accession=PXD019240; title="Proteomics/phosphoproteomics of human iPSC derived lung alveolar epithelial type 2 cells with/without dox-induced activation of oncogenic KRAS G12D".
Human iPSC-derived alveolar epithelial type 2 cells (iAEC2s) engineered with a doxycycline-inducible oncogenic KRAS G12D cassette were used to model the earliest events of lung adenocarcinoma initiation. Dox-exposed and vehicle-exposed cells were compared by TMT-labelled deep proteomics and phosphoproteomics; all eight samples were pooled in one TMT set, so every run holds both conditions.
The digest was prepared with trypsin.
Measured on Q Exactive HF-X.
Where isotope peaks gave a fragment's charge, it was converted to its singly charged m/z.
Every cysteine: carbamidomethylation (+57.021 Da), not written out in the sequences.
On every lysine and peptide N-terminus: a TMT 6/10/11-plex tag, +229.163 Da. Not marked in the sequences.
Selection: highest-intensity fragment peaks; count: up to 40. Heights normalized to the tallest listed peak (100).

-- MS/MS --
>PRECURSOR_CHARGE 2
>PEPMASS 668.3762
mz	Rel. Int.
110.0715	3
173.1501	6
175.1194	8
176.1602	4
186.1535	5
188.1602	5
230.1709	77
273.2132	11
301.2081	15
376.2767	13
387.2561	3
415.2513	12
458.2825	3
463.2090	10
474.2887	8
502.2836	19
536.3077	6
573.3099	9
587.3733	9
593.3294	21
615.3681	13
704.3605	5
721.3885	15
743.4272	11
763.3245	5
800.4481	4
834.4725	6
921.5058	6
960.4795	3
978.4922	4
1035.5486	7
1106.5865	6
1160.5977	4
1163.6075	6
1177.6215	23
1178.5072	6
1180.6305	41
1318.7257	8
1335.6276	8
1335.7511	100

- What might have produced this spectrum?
  ANSIQGCK - 0.99

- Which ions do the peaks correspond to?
  y1	376.2767
y2	536.3077
y3	593.3294
y4	721.3885
y5	834.4725
y6	921.5058
y7	1035.5486
b1	301.2081
b2	415.2513
b3	502.2836
b4	615.3681
b5	743.4272
b6	800.4481
b7	960.4795
y4-NH3	704.3605
a1	273.2132
a2	387.2561
a3	474.2887
a4	587.3733
p	1335.7511
intact tag	230.1709